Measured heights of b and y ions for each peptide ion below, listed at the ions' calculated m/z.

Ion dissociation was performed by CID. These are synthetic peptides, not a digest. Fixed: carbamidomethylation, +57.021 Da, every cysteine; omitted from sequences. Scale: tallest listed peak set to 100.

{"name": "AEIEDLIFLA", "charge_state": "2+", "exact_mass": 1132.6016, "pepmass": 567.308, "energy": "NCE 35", "peaks": [[201.087, 3, "b2"], [203.139, 5, "y2"], [314.171, 2, "b3"], [350.207, 44, "y3"], [443.214, 5, "b4"], [463.292, 25, "y4"], [558.241, 100, "b5"], [576.376, 2, "y5"], [671.325, 33, "b6"], [691.403, 3, "y6"], [784.409, 97, "b7"], [820.445, 2, "y7"], [931.477, 23, "b8"], [933.529, 2, "y8"], [1044.561, 3, "b9"], [1062.572, 1, "y9"]]}

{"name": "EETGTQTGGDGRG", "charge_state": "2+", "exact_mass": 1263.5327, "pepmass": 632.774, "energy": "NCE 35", "peaks": [[232.140, 3, "y2"], [259.092, 8, "b2"], [289.162, 23, "y3"], [360.140, 4, "b3"], [374.173, 2, "y8++"], [404.189, 15, "y4"], [417.162, 4, "b4"], [424.696, 3, "y9++"], [453.207, 8, "y10++"], [461.210, 29, "y5"], [503.731, 99, "y11++"], [518.209, 91, "b5"], [518.232, 91, "y6"], [568.252, 66, "y12++"], [595.258, 14, "b12++"], [619.279, 100, "y7"], [646.268, 10, "b6"], [747.316, 54, "b7"], [747.338, 54, "y8"], [804.337, 3, "b8"], [848.386, 28, "y9"], [861.358, 2, "b9"], [905.407, 28, "y10"], [976.385, 10, "b10"], [1006.455, 29, "y11"], [1033.407, 1, "b11"]]}

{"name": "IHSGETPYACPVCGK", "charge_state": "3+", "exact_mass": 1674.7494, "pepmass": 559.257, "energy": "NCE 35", "peaks": [[198.106, 1, "b4++"], [204.134, 4, "y2"], [232.120, 7, "y4++"], [251.150, 2, "b2"], [280.647, 18, "y5++"], [313.151, 1, "b6++"], [338.182, 1, "b3"], [360.662, 32, "y6++"], [361.677, 9, "b7++"], [364.165, 34, "y3"], [395.204, 1, "b4"], [396.181, 30, "y7++"], [443.209, 18, "b8++"], [463.233, 6, "y4"], [477.712, 2, "y8++"], [478.727, 100, "b9++"], [524.246, 7, "b5"], [526.239, 28, "y9++"], [560.286, 1, "y5"], [576.762, 2, "y10++"], [607.269, 10, "b11++"], [625.294, 22, "b6"], [641.284, 1, "y11++"], [656.803, 13, "b12++"], [713.310, 3, "y13++"], [720.317, 64, "y6"], [722.347, 11, "b7"], [736.818, 17, "b13++"], [765.329, 10, "b14++"], [781.840, 1, "y14++"], [791.354, 34, "y7"], [885.410, 24, "b8"], [954.417, 4, "y8"], [956.447, 16, "b9"], [1051.470, 1, "y9"], [1116.478, 6, "b10"], [1152.518, 1, "y10"], [1312.599, 1, "b12"]]}

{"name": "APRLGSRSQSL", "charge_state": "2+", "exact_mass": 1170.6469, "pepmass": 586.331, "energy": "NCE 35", "peaks": [[169.097, 1, "b2"], [219.134, 10, "y2"], [248.156, 1, "b5++"], [325.198, 17, "b3"], [347.193, 2, "y3"], [367.693, 1, "y7++"], [369.722, 22, "b7++"], [413.238, 22, "b8++"], [434.225, 3, "y4"], [438.282, 9, "b4"], [477.267, 42, "b9++"], [495.304, 6, "b5"], [502.286, 78, "y9++"], [520.783, 100, "b10++"], [550.812, 10, "y10++"], [590.326, 1, "y5"], [677.358, 6, "y6"], [734.379, 34, "y7"], [738.437, 3, "b7"], [825.469, 3, "b8"], [847.463, 59, "y8"], [953.528, 4, "b9"], [1003.564, 1, "y9"]]}

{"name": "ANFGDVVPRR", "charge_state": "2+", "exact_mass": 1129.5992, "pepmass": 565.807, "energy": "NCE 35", "peaks": [[175.119, 38, "y1"], [186.087, 11, "b2"], [313.708, 98, "y5++"], [331.220, 2, "y2"], [333.156, 9, "b3"], [371.222, 18, "y6++"], [390.177, 4, "b4"], [399.733, 29, "y7++"], [428.273, 66, "y3"], [473.267, 100, "y8++"], [478.751, 8, "b9++"], [505.204, 32, "b5"], [527.341, 34, "y4"], [530.288, 26, "y9++"], [604.273, 12, "b6"], [626.410, 47, "y5"], [703.341, 12, "b7"], [741.437, 13, "y6"], [798.458, 16, "y7"], [800.394, 3, "b8"], [945.526, 6, "y8"], [956.495, 47, "b9"]]}

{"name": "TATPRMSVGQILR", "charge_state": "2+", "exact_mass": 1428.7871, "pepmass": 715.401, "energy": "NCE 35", "peaks": [[274.140, 7, "b3"], [288.203, 32, "y2"], [343.221, 17, "y6++"], [371.193, 3, "b4"], [373.187, 10, "b7++"], [401.287, 12, "y3"], [451.232, 3, "b9++"], [452.258, 4, "y8++"], [515.261, 14, "b10++"], [527.294, 34, "b5"], [529.346, 5, "y4"], [530.308, 5, "y9++"], [571.803, 19, "b11++"], [578.835, 89, "y10++"], [586.367, 44, "y5"], [628.345, 14, "b12++"], [629.358, 34, "y11++"], [658.334, 24, "b6"], [685.436, 68, "y6"], [745.366, 10, "b7"], [772.468, 51, "y7"], [844.435, 23, "b8"], [901.456, 8, "b9"], [903.508, 100, "y8"], [1029.515, 51, "b10"], [1142.599, 50, "b11"], [1156.662, 6, "y10"], [1255.683, 97, "b12"], [1257.710, 7, "y11"], [1328.747, 2, "y12"]]}

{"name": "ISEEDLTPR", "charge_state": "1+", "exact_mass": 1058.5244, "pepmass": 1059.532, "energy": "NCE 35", "peaks": [[330.166, 1, "b3"], [373.219, 4, "y3"], [459.209, 2, "b4"], [486.303, 100, "y4"], [574.235, 7, "b5"], [601.330, 38, "y5"], [687.320, 4, "b6"], [730.373, 57, "y6"], [788.367, 6, "b7"], [859.416, 8, "y7"], [885.420, 5, "b8"], [946.448, 7, "y8"]]}

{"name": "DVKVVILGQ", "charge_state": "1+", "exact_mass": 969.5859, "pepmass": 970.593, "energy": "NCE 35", "peaks": [[317.182, 1, "y3"], [343.198, 2, "b3"], [430.266, 1, "y4"], [442.266, 13, "b4"], [529.334, 4, "y5"], [541.334, 26, "b5"], [628.403, 3, "y6"], [654.419, 56, "b6"], [756.498, 9, "y7"], [767.503, 100, "b7"], [824.524, 63, "b8"], [855.566, 20, "y8"]]}

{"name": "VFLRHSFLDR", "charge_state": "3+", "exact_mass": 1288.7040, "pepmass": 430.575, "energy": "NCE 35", "peaks": [[175.119, 9, "y1"], [202.119, 1, "y3++"], [247.144, 11, "b2"], [258.668, 1, "b4++"], [275.653, 1, "y4++"], [290.146, 3, "y2"], [319.169, 4, "y5++"], [327.198, 11, "b5++"], [360.228, 1, "b3"], [370.714, 15, "b6++"], [387.698, 3, "y6++"], [403.230, 25, "y3"], [444.248, 4, "b7++"], [465.749, 11, "y7++"], [500.790, 2, "b8++"], [516.329, 3, "b4"], [522.291, 100, "y8++"], [550.298, 14, "y4"], [558.303, 17, "b9++"], [595.825, 87, "y9++"], [637.330, 9, "y5"], [653.388, 12, "b5"], [740.420, 1, "b6"], [774.389, 1, "y6"], [887.489, 1, "b7"], [1000.573, 1, "b8"]]}

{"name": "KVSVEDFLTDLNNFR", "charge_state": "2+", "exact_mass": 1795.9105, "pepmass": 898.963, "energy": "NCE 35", "peaks": [[315.203, 2, "b3"], [322.187, 5, "y2"], [403.208, 1, "b7++"], [414.271, 4, "b4"], [436.230, 7, "y3"], [440.220, 1, "y7++"], [510.274, 1, "b9++"], [543.314, 10, "b5"], [550.273, 21, "y4"], [570.296, 1, "y9++"], [624.330, 1, "b11++"], [658.341, 38, "b6"], [663.357, 100, "y5"], [681.351, 1, "b12++"], [692.331, 1, "y11++"], [738.372, 1, "b13++"], [778.384, 43, "y6"], [785.381, 2, "y13++"], [805.409, 16, "b7"], [811.907, 1, "b14++"], [834.915, 3, "y14++"], [879.432, 91, "y7"], [918.493, 19, "b8"], [992.516, 63, "y8"], [1019.541, 14, "b9"], [1134.568, 58, "b10"], [1139.584, 99, "y9"], [1247.652, 10, "b11"], [1254.611, 64, "y10"], [1361.695, 5, "b12"], [1383.654, 52, "y11"], [1475.738, 3, "b13"], [1482.722, 15, "y12"], [1569.754, 63, "y13"], [1622.806, 4, "b14"], [1668.823, 13, "y14"]]}